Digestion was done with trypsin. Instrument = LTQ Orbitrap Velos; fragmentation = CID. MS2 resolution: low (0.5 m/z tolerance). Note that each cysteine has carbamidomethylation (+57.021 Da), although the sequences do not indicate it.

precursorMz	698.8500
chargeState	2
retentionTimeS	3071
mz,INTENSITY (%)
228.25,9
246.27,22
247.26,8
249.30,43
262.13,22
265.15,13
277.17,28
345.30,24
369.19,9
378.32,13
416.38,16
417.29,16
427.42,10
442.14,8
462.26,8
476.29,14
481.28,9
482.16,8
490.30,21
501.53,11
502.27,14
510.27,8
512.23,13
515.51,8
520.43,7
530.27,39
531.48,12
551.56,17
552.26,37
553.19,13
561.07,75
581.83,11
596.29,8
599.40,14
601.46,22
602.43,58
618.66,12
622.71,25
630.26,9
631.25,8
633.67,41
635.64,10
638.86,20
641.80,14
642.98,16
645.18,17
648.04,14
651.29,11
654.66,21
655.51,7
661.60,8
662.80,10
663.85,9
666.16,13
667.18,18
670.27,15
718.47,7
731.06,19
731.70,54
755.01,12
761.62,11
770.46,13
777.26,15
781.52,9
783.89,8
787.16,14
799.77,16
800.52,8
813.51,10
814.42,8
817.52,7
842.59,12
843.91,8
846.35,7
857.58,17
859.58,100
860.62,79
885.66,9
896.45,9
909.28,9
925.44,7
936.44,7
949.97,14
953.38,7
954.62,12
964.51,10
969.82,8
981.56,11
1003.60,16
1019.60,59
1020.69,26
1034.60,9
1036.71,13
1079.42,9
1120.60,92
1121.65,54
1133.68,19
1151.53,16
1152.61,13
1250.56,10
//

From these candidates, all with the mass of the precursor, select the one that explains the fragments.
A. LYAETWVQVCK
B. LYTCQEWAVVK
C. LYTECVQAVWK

Which one? B, LYTCQEWAVVK. The matched b and y ions number 5 for A, 16 for B and 9 for C.

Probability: 99%
Matched peaks:
246.27 y2
345.30 y3
416.38 y4
602.43 y5
731.70 y6
859.58 y7
1019.60 y8
1120.60 y9
561.07 y9++
277.17 b2
378.32 b3
981.56 b7
1151.53 b9
1250.56 b10
228.25 y2-H2O
520.43 b4-H2O
249.30 a2
953.38 a7
510.27 a4 or y8++
1020.69 y8 13C
1121.65 y9 13C
1152.61 b9 13C